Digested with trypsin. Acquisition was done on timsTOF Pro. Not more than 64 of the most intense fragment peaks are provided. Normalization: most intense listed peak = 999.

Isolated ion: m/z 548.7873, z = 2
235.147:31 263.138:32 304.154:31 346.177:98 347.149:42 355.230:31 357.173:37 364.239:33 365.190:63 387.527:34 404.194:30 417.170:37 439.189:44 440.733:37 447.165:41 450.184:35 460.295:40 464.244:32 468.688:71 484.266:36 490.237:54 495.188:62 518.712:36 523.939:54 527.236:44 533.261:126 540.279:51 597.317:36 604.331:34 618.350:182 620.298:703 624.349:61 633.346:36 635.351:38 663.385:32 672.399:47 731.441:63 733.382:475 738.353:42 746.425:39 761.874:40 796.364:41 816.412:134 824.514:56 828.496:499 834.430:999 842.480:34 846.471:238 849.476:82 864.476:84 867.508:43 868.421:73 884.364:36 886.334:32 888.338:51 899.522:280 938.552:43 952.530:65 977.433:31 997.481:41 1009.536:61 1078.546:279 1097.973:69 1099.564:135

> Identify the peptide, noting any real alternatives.
1. VYTLSVSGDR - 0.90

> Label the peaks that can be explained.
y5 at 533.261; y6 at 620.298; y7 at 733.382; y8 at 834.430; b2 at 263.138; y4-NH3 at 417.170; y8-H2O at 816.412; b3-H2O at 346.177